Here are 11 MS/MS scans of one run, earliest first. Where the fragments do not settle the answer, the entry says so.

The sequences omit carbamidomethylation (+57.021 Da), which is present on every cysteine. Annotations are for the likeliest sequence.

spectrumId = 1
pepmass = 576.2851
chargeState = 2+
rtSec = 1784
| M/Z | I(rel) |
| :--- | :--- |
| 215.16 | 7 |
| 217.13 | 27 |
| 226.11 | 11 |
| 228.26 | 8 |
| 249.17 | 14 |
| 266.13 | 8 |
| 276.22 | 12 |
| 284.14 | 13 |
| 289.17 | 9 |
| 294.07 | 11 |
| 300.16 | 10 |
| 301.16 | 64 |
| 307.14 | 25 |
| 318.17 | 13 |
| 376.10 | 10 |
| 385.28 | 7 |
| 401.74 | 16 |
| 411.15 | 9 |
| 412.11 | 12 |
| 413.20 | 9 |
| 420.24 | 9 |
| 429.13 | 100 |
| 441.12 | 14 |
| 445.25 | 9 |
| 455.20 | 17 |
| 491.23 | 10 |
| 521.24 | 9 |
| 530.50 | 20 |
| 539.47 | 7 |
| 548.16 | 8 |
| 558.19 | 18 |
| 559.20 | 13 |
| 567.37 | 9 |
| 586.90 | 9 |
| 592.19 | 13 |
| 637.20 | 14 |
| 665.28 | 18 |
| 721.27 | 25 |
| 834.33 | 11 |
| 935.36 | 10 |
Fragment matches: y2 +CK = 307.14 | y3 +I = 420.24 | y4 +A = 491.23 | y5 +T = 592.19 | y6 +E = 721.27 | y7 +L = 834.33 | y8 +T = 935.36 | b2 +TD = 217.13 | b3 +T = 318.17 | y2-H2O = 289.17 | b3-H2O = 300.16 | precursor-H2O^2 = 567.37
Best candidate: TDTLETAICK (0.99)
PTMs: only the fixed ones
Elemental formula: C47H82N12O19S
Monoisotopic mass: 1150.5540 Da
Intensity explained: 27%
Source protein: Acetoin utilization protein AcuB (acuB, P39066)
Organism: Bacillus subtilis
Observed mass: 1150.556 Da

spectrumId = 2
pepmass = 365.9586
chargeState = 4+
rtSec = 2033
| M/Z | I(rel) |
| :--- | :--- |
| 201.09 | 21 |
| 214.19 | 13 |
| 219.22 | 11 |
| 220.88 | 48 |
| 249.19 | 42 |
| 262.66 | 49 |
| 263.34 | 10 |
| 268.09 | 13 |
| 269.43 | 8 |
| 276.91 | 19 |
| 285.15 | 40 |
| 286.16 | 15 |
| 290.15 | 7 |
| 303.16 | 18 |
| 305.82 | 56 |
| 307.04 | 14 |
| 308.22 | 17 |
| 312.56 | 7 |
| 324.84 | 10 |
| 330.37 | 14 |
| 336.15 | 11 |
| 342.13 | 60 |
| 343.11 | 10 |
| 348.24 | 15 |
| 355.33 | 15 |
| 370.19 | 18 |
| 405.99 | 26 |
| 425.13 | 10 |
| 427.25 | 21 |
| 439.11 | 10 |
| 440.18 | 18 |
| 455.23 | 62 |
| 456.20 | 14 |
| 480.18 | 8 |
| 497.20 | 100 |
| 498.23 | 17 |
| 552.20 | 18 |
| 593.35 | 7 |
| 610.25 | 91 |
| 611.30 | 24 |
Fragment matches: y2 +QR = 303.16 | y3 +H = 440.18 | y3^2 = 220.88 | y4 +G = 497.20 | y4^2 = 249.19 | y5 +I = 610.25 | y5^2 = 305.82 | y6^2 +V = 355.33 | y7^2 +T = 405.99 | b3 +FHG = 342.13 | b5 +LP = 552.20 | y4-NH3 = 480.18 | y5-NH3 = 593.35 | a4 = 427.25 | b2 or y2-H2O = 285.15 | b4 or y8^2 = 455.23 | y4 iso1 = 498.23 | y5 iso1 = 611.30
Best candidate: FHGLPVTVIGHQR (0.99)
PTMs: none
Elemental formula: C67H105N21O16
Monoisotopic mass: 1459.8048 Da
Intensity explained: 68%
Source protein: Acetyl-coenzyme A carboxylase carboxyl transferase subunit alpha (accA, O34847)
Organism: Bacillus subtilis
Observed mass: 1459.805 Da

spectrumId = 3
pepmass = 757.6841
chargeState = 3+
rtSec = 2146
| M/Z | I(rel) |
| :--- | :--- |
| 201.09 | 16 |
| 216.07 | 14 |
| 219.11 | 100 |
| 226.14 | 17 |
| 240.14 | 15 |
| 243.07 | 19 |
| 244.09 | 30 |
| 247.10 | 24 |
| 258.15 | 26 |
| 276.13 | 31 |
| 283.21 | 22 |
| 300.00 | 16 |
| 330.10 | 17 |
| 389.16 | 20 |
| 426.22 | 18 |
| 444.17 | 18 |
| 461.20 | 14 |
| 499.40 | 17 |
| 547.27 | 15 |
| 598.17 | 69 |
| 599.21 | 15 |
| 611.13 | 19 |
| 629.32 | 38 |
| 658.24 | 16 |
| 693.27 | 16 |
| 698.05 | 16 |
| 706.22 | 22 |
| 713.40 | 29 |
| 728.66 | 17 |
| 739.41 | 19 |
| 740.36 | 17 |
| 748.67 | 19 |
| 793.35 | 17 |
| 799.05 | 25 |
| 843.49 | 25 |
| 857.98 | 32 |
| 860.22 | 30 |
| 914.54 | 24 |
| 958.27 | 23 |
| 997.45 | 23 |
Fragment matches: y2 +EK = 276.13 | y3 +I = 389.16 | y7 = 843.49 | y12^2 = 698.05 | y13^2 +T = 748.67 | y13^3 = 499.40 | y14^2 +T = 799.05 | b2 +DM = 247.10 | y2-H2O = 258.15 | y13-H2O^2 = 739.41 | a2 = 219.11 | y9^2 or b5 = 547.27 | b12^2 or b6-NH3 = 658.24
Best candidate: DMENGQTTEGDHLHGFLIEK (0.70) / DMENGQTTEGDHLHGFLLEK (0.30)
I/L variants: identical fragment masses.
Observed mass: 2270.030 Da

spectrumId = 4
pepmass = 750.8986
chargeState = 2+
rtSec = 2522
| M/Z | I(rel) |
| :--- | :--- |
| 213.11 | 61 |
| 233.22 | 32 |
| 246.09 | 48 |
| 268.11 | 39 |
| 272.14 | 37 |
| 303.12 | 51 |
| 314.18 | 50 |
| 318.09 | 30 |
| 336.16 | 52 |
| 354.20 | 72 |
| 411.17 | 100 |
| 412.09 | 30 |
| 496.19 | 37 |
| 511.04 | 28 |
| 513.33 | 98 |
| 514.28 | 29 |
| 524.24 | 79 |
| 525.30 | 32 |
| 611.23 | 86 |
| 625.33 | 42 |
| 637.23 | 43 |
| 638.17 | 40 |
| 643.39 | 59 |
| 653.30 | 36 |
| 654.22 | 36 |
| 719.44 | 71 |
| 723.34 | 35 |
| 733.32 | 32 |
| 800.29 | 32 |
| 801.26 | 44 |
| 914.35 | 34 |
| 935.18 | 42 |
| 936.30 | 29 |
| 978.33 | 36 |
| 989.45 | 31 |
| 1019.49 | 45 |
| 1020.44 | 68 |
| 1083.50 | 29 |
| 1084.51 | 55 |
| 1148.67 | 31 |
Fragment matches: y2 +VK = 246.09 | y3 +G = 303.12 | y5 +PI = 513.33 | b3 +SEH = 354.20 | b4 +G = 411.17 | b5 +L = 524.24 | b6 +L = 637.23 | b3-H2O = 336.16 | b4 iso1 = 412.09 | y5 iso1 = 514.28 | b5 iso1 = 525.30
Best candidate: SEHGLLFGM(+15.99)PIGVK (0.99)
PTMs: oxidation on M9
Elemental formula: C68H109N17O19S
Monoisotopic mass: 1499.7806 Da
Intensity explained: 34%
Source protein: Glutamyl-tRNA(Gln) amidotransferase subunit A (gatA, O06491)
Organism: Bacillus subtilis
Observed mass: 1499.783 Da

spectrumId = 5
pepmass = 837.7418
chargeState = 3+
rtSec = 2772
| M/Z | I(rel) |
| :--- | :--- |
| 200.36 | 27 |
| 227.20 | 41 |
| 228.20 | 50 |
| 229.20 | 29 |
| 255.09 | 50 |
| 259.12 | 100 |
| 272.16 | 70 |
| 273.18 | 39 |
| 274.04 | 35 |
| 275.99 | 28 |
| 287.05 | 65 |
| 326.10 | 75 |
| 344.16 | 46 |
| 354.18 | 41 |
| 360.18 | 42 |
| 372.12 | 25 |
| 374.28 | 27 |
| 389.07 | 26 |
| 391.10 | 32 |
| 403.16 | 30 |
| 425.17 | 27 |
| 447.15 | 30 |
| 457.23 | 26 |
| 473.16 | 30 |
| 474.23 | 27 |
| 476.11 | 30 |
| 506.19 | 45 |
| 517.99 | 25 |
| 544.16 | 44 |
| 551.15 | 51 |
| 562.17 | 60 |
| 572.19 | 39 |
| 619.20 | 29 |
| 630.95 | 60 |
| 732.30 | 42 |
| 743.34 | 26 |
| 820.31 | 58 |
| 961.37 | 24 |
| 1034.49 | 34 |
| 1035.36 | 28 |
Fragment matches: y3 +GKR = 360.18 | y4 +I = 473.16 | y5 +A = 544.16 | y7 +QA = 743.34 | y9 +YQ = 1034.49 | y9^2 = 517.99 | y11^2 +PE = 630.95 | y16^2 = 961.37 | b5 = 372.12 | b4-H2O = 255.09 | b6-H2O = 425.17 | b7-H2O = 572.19 | y9 iso1 = 1035.36
Best candidate: GGTGVAFSWECVPEYQQAAIGKR (0.90)
PTMs: only the fixed ones
Elemental formula: C111H167N31O34S
Monoisotopic mass: 2510.2012 Da
Intensity explained: 28%
Source protein: N-(5'-phosphoribosyl)anthranilate isomerase (trpF, P20167)
Organism: Bacillus subtilis
Observed mass: 2510.204 Da

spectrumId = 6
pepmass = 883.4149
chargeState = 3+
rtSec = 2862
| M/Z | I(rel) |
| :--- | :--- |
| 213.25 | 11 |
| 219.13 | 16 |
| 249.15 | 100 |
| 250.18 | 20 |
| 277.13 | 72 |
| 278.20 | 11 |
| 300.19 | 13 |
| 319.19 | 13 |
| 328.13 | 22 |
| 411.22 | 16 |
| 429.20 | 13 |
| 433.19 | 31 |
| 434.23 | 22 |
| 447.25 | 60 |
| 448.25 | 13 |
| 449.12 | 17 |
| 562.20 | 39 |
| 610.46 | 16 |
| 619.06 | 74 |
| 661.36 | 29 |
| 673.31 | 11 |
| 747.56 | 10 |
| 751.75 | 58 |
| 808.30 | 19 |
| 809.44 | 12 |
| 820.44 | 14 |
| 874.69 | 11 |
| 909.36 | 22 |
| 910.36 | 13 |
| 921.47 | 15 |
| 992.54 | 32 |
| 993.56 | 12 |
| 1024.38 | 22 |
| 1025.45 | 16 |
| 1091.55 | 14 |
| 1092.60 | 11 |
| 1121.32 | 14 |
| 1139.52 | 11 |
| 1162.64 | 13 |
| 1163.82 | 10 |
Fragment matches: y4 = 447.25 | y5 +D = 562.20 | y6 +V = 661.36 | y7 +F = 808.30 | y8 +T = 909.36 | y9 +D = 1024.38 | y10 +D = 1139.52 | y11^2 +P = 619.06 | b2 +LY = 277.13 | y4-H2O = 429.20 | a2 = 249.15 | y14^2 or y21^3 = 747.56 | y21^2 or y10-H2O = 1121.32 | y4 iso1 = 448.25 | y7 iso1 = 809.44 | y8 iso1 = 910.36 | y9 iso1 = 1025.45
Best candidate: LYMSVDM(+15.99)EGISGLPDDTFVDSGKR (0.65) / LYM(+15.99)SVDMEGISGLPDDTFVDSGKR (0.25)
Same sequence; the site is what is uncertain.
Source protein: D-aminopeptidase (dppA, P26902)
Organism: Bacillus subtilis
Observed mass: 2647.223 Da

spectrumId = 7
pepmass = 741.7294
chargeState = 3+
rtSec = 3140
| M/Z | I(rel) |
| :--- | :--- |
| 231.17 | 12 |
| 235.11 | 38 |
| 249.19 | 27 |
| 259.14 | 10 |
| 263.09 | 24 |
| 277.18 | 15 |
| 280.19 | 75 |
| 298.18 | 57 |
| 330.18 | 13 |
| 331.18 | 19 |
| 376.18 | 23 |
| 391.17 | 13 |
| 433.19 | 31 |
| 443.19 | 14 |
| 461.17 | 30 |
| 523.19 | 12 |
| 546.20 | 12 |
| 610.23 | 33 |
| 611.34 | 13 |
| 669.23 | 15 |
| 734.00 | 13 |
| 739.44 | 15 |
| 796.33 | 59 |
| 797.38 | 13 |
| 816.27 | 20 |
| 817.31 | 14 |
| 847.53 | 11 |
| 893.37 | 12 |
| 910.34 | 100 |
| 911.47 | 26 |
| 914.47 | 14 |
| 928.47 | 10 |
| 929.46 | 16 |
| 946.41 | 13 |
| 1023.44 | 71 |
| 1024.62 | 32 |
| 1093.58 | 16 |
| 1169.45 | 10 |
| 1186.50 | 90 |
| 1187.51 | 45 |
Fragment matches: y3 +LAK = 331.18 | b2 +EF = 277.18 | b2-H2O = 259.14 | b3-H2O = 330.18 | a2 = 249.19 | a4 = 391.17
Best candidate: EFAAQGKPMFGTCAGLIILAK (0.60)
Observed mass: 2222.166 Da

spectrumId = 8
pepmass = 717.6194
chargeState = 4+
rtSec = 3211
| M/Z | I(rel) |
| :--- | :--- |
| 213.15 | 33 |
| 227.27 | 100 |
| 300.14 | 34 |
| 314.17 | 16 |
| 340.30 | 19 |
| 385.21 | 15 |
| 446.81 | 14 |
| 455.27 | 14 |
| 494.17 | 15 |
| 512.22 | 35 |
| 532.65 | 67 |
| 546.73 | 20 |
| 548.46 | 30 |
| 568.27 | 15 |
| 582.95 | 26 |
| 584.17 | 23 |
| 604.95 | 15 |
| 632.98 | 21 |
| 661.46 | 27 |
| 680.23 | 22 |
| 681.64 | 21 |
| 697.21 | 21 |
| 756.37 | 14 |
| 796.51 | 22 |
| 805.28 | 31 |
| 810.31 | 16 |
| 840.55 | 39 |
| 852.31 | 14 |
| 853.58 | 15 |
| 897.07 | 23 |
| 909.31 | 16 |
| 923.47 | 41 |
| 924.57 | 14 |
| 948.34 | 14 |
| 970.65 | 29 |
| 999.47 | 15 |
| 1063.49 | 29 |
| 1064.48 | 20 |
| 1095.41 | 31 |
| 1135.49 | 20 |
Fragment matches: y3 +LPR = 385.21 | y4 +Y = 548.46 | y5 +L = 661.46 | y7 +TM(+15.99) = 909.31 | y7^2 = 455.27 | y9 +PG = 1063.49 | y10^2 +T = 582.95 | b8 = 852.31 | b11 +PDA = 1135.49 | b11^2 = 568.27 | b12^2 +E = 632.98 | y18-H2O^2 = 999.47 | b10^2 or y9^2 = 532.65
Best candidate: GDPPKEDLPDAEIVNLTPGTM(+15.99)LYLPR (0.90)
PTMs: oxidation on M21
Elemental formula: C127H203N31O42S
Monoisotopic mass: 2866.4423 Da
Intensity explained: 31%
Source protein: Uncharacterized protein YxbC (yxbC, P46327)
Organism: Bacillus subtilis
Observed mass: 2866.448 Da

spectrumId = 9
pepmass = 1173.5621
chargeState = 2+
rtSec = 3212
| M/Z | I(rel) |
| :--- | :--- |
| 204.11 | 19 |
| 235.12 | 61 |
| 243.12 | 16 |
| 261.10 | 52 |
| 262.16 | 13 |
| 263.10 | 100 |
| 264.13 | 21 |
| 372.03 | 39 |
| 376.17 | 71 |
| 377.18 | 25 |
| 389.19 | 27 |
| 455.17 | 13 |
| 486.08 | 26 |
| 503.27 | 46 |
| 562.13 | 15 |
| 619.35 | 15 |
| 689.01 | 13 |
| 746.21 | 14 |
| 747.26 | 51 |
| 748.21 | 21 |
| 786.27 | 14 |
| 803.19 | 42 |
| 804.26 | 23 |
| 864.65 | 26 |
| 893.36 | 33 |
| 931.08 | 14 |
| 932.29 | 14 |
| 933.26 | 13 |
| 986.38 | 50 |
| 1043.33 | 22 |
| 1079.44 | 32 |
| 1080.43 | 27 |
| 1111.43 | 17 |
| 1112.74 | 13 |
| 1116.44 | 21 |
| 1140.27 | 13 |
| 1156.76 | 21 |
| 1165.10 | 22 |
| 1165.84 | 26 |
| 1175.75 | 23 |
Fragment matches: y2 +GK = 204.11 | y3 +G = 261.10 | y4 +Q = 389.19 | y5 +N = 503.27 | y7 +GW = 746.21 | y8 +G = 803.19 | y10 +FE = 1079.44 | y17^2 = 864.65 | y18^2 +G = 893.36 | y19^2 +W = 986.38 | b2 +DF = 263.10 | b3 +L = 376.17 | b4 +W = 562.13 | b5 +G = 619.35 | b7 +GA = 747.26 | y3-H2O = 243.12 | y8-NH3 = 786.27 | a2 = 235.12 | b3 iso1 = 377.18 | b7 iso1 = 748.21 | y8 iso1 = 804.26 | y10 iso1 = 1080.43
Best candidate: DFLWGGALAAHQFEGGWNQGGK (0.99)
PTMs: none
Elemental formula: C108H148N30O30
Monoisotopic mass: 2345.0978 Da
Intensity explained: 69%
Source protein: Aryl-phospho-beta-D-glucosidase BglA (bglA, P42973)
Organism: Bacillus subtilis
Observed mass: 2345.110 Da

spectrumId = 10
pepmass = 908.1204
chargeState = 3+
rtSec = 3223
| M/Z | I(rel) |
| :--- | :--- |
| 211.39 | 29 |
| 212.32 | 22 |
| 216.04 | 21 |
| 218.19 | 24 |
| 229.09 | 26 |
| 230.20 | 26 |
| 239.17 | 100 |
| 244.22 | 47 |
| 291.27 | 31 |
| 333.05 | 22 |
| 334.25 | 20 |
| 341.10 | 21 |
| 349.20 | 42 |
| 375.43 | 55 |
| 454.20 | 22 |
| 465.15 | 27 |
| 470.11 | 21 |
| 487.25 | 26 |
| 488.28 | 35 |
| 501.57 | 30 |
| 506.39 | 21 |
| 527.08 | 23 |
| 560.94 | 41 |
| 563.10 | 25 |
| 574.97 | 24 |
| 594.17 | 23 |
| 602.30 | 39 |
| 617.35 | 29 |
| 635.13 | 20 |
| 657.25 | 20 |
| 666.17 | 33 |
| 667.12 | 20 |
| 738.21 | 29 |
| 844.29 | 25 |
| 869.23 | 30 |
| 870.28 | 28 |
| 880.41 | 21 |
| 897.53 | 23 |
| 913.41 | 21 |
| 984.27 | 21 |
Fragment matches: y3 +SGK = 291.27 | y5 +SQ = 506.39 | y8 +FES = 869.23 | y11^2 +NHL = 617.35 | y12^2 +P = 666.17 | b2 +HT = 239.17 | b9^2 = 501.57 | b12^3 +FMI = 465.15 | b3-H2O = 349.20 | b10^2 or y15^3 = 574.97
Best candidate: HTKPGGYLFFMIPNHLFESSQSGK (0.90)
PTMs: none
Elemental formula: C126H184N32O34S
Monoisotopic mass: 2721.3373 Da
Intensity explained: 32%
Source protein: Uncharacterized protein YtxK (ytxK, P37876)
Organism: Bacillus subtilis
Observed mass: 2721.339 Da

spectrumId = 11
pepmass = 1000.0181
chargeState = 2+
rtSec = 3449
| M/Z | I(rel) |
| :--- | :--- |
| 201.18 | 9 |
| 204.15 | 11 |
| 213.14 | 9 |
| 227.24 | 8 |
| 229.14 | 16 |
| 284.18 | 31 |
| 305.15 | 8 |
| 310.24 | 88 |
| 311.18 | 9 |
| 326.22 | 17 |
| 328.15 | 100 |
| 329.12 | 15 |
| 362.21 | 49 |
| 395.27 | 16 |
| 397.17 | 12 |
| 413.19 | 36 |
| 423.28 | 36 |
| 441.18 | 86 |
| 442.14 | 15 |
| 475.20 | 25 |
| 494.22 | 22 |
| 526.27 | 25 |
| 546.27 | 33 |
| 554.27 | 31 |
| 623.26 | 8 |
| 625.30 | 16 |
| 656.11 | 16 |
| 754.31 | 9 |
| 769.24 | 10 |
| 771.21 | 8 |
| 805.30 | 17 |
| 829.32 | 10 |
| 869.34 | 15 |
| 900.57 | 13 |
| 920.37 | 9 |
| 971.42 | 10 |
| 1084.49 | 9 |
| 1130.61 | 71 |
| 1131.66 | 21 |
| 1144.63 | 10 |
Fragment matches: y2 +GK = 204.15 | y3 +T = 305.15 | y4 +G = 362.21 | y5 +I = 475.20 | y6 +A = 546.27 | y8 +CV = 805.30 | y9 +D = 920.37 | y11 +PL = 1130.61 | y12^2 +D = 623.26 | b2 +MP = 229.14 | b3 +V = 328.15 | b4 +L = 441.18 | b5 +I = 554.27 | b6 +A = 625.30 | b7 +E = 754.31 | b8 +D = 869.34 | b3-H2O = 310.24 | b4-H2O = 423.28 | a2 = 201.18 | a4 = 413.19 | a5 = 526.27 | b4 iso1 = 442.14 | y11 iso1 = 1131.66
Best candidate: MPVLIAEDPLDCVAIGTGK (0.99)
PTMs: only the fixed ones
Elemental formula: C87H147N21O28S2
Monoisotopic mass: 1998.0166 Da
Intensity explained: 77%
Source protein: Cell shape-determining protein MreB (mreB, Q01465)
Organism: Bacillus subtilis
Observed mass: 1998.022 Da

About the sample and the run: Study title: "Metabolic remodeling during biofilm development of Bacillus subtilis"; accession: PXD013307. This one is from Bacillus subtilis subsp. subtilis NCIB 3610 = ATCC 6051 = DSM 10. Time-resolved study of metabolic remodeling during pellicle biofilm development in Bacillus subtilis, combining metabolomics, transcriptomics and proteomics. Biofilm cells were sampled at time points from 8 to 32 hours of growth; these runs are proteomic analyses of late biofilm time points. Sample details: strain: NCIB 3610; material: pellicle biofilm cells; time: 32 h. Digestion: trypsin. The method of fragmentation was HCD. Fragment m/z values are accurate only to about 0.5.